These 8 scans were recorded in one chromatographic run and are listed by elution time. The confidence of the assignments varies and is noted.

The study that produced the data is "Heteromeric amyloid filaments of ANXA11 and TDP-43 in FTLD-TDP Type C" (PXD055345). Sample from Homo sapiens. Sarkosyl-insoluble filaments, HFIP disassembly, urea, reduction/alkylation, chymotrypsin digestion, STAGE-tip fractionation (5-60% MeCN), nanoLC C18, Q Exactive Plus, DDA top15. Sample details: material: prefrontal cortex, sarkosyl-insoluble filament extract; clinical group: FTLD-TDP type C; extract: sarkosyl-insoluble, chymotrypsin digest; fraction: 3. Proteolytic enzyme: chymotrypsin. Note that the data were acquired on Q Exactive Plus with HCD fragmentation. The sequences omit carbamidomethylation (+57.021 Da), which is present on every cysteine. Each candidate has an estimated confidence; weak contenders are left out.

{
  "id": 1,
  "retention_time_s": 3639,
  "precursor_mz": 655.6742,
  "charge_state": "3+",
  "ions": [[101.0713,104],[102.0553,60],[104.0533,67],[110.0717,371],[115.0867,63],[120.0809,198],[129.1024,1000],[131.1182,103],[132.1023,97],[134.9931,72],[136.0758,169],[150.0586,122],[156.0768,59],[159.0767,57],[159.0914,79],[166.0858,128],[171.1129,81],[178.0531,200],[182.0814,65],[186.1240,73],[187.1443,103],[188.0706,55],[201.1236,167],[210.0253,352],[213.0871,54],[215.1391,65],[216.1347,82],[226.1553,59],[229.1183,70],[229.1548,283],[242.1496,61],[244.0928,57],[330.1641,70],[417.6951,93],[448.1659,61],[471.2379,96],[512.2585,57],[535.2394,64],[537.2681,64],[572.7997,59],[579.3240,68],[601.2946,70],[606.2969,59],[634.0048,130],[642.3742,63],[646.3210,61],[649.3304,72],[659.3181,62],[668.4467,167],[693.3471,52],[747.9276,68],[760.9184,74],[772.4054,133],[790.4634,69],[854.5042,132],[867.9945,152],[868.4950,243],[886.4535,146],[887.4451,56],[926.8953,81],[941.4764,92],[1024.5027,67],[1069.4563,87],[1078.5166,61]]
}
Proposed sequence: KPNTAM(ox)LLGDAKKTCDAL via the M+2 peak [moderate]
Ion assignments: 104.05 [M immonium] | 132.10 [y1] | 226.16 [b2] | 330.16 [b6++] | 649.33 [precursor-NH3+++] | 659.32 [b6] | 772.41 [b7] | 1078.52 [y10]

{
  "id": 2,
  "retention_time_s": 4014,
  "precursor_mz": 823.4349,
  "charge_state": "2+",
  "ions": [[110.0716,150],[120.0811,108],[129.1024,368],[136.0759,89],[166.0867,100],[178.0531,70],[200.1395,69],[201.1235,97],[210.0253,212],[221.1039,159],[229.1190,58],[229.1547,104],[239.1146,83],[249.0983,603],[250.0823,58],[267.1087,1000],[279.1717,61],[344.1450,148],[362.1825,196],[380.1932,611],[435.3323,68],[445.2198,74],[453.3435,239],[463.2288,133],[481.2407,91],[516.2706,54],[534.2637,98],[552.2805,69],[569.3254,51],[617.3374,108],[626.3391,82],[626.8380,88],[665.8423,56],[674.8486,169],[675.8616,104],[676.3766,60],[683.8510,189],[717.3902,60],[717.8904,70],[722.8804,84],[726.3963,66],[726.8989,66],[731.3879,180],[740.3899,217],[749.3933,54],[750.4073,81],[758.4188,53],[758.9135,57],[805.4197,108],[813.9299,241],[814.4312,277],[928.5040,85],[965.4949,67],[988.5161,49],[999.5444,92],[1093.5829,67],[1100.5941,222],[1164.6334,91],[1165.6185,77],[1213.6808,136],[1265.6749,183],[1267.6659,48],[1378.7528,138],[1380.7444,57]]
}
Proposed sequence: EHLTAKNTKLDDLF via the M+1 peak [very high]
Modified residues: none
Ion assignments: 110.07 [H immonium] | 120.08 [F immonium] | 166.09 [y1] | 200.14 [int. AK] | 201.12 [int. LD-CO] | 229.12 [int. LD] | 239.11 [a2] | 249.10 [b2-H2O] | 267.11 [b2] | 279.17 [y2] | 344.15 [int. LDD] | 362.18 [b3-H2O] | 380.19 [b3] | 463.23 [b4-H2O] | 481.24 [b4] | 534.26 [b5-H2O] | 552.28 [b5] | 617.34 [b11-H2O++] | 626.34 [b11++] | 626.84 [b11++ 13C] | 674.85 [b12-H2O++] | 683.85 [b12++] | 731.39 [b13-H2O++] | 740.39 [b13++] | 749.39 [y13-H2O++] | 750.41 [y6] | 758.42 [y13++] | 758.91 [y13++ 13C] | 813.93 [precursor-H2O++] | 814.43 [precursor-NH3++] | 965.49 [y8] | 1093.58 [y9] | 1164.63 [y10] | 1265.67 [y11] | 1378.75 [y12]

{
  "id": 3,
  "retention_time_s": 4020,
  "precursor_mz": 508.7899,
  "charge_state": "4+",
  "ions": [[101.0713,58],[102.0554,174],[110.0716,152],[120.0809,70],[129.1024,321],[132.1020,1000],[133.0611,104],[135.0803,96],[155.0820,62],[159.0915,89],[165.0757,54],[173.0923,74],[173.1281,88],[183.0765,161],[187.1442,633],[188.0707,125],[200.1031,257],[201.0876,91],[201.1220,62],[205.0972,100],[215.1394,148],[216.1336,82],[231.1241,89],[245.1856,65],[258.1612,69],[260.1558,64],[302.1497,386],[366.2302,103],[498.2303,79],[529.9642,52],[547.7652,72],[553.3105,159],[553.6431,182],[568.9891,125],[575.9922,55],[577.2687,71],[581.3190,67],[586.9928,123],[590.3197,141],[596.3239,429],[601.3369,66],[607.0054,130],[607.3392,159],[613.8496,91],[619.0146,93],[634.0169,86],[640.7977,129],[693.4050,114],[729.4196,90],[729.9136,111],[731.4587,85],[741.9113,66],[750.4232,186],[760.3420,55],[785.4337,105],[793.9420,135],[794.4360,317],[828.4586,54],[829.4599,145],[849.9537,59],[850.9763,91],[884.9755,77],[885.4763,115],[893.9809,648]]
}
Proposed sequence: AQSKESEKKLKSLEAEIL via the M+1 peak [high]
Modified residues: none
Ion assignments: 101.07 [Q immonium] | 102.06 [E immonium] | 132.10 [y1] | 183.08 [b2-NH3] | 200.10 [b2] | 245.19 [y2] | 553.31 [b15+++] | 553.64 [b15+++ 13C] | 596.32 [b16+++] | 634.02 [b17+++] | 729.42 [b13++] | 760.34 [b7] | 785.43 [b14-NH3++] | 793.94 [b14++] | 829.46 [b15++] | 884.98 [b16-H2O++] | 885.48 [b16-H2O++ 13C] | 893.98 [b16++]

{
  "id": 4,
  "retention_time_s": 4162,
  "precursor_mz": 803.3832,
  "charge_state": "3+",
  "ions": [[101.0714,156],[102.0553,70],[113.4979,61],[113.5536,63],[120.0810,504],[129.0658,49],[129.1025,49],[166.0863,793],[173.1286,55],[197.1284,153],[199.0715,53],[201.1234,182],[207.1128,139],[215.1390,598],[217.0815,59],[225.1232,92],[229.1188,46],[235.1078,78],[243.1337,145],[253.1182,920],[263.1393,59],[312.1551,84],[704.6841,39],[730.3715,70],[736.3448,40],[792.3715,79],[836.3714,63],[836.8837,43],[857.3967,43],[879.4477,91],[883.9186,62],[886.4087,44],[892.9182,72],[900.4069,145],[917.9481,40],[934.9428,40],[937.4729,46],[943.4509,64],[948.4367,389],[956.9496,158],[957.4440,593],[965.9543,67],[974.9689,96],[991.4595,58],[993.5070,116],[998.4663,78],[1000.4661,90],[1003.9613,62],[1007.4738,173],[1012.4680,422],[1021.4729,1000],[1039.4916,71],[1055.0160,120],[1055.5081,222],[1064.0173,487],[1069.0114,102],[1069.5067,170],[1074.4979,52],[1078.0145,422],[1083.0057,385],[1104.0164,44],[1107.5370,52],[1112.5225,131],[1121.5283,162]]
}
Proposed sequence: ELSENCSERPGLRGAAGEQLSF via the M+1 peak [high]
Modified residues: only the fixed ones
Ion assignments: 101.07 [Q immonium] | 102.06 [a1] | 120.08 [F immonium] | 129.07 [int. GA] | 166.09 [y1] | 173.13 [int. LS-CO] | 199.07 [int. SE-H2O] | 201.12 [int. LS] | 215.14 [a2] | 217.08 [int. SE] | 225.12 [b2-H2O] | 235.11 [y2-H2O] | 243.13 [b2] | 253.12 [y2] | 312.16 [b3-H2O] | 883.92 [b17-H2O++] | 892.92 [b17++] | 917.95 [y17++] | 948.44 [b18-H2O++] | 957.44 [b18++] | 965.95 [y18-H2O++] | 974.97 [y18++] | 1012.47 [b19-H2O++] | 1021.47 [b19++] | 1039.49 [y19++] | 1069.01 [b20-H2O++] | 1069.51 [b20-NH3++] | 1074.50 [y20-NH3++] | 1078.01 [b20++] | 1083.01 [y20++] | 1112.52 [b21-H2O++] | 1121.53 [b21++]

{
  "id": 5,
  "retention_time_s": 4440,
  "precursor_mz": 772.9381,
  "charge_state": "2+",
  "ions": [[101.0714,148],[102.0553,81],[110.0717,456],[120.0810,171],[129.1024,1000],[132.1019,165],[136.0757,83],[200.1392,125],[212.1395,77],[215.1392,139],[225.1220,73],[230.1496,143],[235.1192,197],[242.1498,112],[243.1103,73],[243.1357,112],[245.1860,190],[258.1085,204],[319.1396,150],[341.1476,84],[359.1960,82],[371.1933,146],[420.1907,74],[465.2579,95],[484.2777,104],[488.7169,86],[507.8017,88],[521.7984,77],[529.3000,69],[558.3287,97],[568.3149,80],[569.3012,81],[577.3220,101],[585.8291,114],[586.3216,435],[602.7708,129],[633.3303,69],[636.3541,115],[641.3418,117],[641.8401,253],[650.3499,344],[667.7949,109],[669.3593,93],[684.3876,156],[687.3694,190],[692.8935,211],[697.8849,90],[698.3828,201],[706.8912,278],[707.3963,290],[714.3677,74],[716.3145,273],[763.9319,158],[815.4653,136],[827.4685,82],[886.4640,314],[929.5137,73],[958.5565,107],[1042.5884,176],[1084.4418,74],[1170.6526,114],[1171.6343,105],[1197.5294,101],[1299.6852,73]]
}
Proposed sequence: KTEQVTKNIQELL via the M+1 peak [very high]
Modified residues: none
Ion assignments: 101.07 [Q immonium] | 102.06 [E immonium] | 132.10 [y1] | 212.14 [b2-H2O] | 215.14 [int. EL-CO] | 225.12 [int. EL-H2O] | 230.15 [b2] | 242.15 [int. IQ] | 243.14 [int. EL] | 245.19 [y2] | 258.11 [int. EQ] | 359.20 [b3] | 371.19 [int. IQE] | 465.26 [b8++] | 484.28 [y4-H2O] | 521.80 [b9++] | 558.33 [a5] | 568.31 [b5-H2O] | 569.30 [b5-NH3] | 577.32 [b10-NH3++] | 585.83 [b10++] | 586.32 [b5] | 641.34 [b11-H2O++] | 641.84 [b11-NH3++] | 650.35 [b11++] | 669.36 [b6-H2O] | 687.37 [b6] | 697.88 [b12-H2O++] | 698.38 [b12-NH3++] | 706.89 [b12++] | 707.40 [b12++ 13C] | 763.93 [precursor-NH3++] | 815.47 [b7] | 929.51 [b8] | 958.56 [y8] | 1042.59 [b9] | 1170.65 [b10] | 1299.69 [b11]

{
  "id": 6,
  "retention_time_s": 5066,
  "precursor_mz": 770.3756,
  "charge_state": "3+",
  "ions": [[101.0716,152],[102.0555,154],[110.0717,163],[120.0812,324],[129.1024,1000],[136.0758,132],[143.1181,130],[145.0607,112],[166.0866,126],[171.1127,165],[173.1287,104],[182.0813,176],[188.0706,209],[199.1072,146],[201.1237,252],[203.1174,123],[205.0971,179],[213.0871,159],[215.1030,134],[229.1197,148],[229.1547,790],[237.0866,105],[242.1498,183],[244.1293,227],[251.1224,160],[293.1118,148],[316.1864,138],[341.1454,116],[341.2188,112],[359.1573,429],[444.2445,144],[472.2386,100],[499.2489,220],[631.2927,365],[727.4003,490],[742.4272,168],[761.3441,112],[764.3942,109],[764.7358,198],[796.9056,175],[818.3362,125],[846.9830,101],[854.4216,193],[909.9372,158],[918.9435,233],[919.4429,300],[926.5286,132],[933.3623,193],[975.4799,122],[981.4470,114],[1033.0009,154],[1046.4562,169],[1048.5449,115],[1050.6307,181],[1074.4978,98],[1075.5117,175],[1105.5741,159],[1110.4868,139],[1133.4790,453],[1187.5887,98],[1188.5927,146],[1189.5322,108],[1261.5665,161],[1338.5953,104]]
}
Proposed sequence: SGVDLEN(deam)GTCSHPLIPDKASPL via the M+1 peak [high]
Modified residues: deamidation on N7
Ion assignments: 102.06 [E immonium] | 110.07 [H immonium] | 145.06 [b2] | 229.15 [y2] | 244.13 [b3] | 316.19 [y3] | 341.15 [b4-H2O] | 359.16 [b4] | 444.24 [a5] | 472.24 [b5] | 499.25 [int. PDKAS] | 727.40 [y7] | 796.91 [y15++] | 854.42 [y16++] | 909.94 [y17-H2O++] | 918.94 [y17++] | 919.44 [y17++ 13C] | 975.48 [y18++] | 1033.00 [y19++] | 1050.63 [y10]

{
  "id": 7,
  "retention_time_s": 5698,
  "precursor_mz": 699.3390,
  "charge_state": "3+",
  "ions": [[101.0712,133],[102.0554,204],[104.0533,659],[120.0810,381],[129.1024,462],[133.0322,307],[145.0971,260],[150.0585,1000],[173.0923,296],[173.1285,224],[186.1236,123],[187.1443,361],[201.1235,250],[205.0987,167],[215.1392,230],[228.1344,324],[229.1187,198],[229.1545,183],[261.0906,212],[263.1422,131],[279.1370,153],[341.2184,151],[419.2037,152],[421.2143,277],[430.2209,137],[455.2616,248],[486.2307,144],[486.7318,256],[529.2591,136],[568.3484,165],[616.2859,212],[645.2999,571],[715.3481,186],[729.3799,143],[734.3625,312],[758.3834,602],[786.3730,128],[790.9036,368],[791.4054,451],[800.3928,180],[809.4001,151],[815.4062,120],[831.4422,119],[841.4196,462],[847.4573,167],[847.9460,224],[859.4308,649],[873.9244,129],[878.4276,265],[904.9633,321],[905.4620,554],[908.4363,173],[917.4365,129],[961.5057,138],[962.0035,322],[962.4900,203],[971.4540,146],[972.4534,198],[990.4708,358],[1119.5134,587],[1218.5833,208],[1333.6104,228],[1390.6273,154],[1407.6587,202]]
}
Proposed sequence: RDFPELTMEVDGKVESIM [very high]
Modified residues: none
Ion assignments: 102.06 [E immonium] | 104.05 [M immonium] | 120.08 [F immonium] | 150.06 [y1] | 173.13 [int. SI-CO] | 186.12 [int. GK] | 187.14 [int. LT-CO] | 201.12 [int. SI] | 215.14 [int. LT] | 229.12 [int. EV] | 261.09 [int. ME] | 263.14 [y2] | 419.20 [b3] | 421.21 [b7-H2O++] | 430.22 [b7++] | 486.73 [b8-H2O++] | 645.30 [b5] | 758.38 [b6] | 800.39 [b14-H2O++] | 809.40 [b14++] | 841.42 [b7-H2O] | 859.43 [b7] | 873.92 [b15++] | 878.43 [y8] | 908.44 [b16-H2O++] | 917.44 [b16++] | 972.45 [b8-H2O] | 990.47 [b8] | 1119.51 [b9] | 1218.58 [b10] | 1333.61 [b11] | 1390.63 [b12]

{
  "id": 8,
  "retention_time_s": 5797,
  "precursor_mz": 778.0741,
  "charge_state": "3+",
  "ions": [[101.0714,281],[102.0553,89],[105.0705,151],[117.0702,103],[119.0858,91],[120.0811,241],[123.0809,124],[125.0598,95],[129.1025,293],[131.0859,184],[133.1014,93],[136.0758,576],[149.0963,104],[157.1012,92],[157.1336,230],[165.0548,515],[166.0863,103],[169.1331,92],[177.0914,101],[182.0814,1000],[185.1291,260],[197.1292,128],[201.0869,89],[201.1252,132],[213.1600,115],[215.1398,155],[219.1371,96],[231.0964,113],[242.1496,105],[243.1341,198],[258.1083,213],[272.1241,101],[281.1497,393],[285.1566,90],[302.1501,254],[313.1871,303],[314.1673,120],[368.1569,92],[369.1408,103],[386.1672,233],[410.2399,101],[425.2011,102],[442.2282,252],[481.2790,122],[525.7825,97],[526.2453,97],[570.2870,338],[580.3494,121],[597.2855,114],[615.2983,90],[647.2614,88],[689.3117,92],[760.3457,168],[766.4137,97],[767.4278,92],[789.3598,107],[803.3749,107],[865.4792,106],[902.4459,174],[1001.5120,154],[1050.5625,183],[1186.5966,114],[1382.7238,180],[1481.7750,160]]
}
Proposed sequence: ALQEQPVVNAVIDDTTKEVVY via the M+1 peak [high]
Modified residues: none
Ion assignments: 101.07 [Q immonium] | 102.06 [E immonium] | 136.08 [Y immonium] | 157.13 [a2] | 182.08 [y1] | 185.13 [b2] | 281.15 [y2] | 285.16 [int. VNA] | 313.19 [b3] | 368.16 [int. QEQ-H2O] | 386.17 [int. QEQ] | 410.24 [int. PVVN] | 425.20 [b4-NH3] | 442.23 [b4] | 481.28 [int. PVVNA] | 526.25 [y9-H2O++] | 570.29 [b5] | 580.35 [int. PVVNAV] | 766.41 [b7] | 865.48 [b8] | 1001.51 [y18-NH3++] | 1050.56 [b10]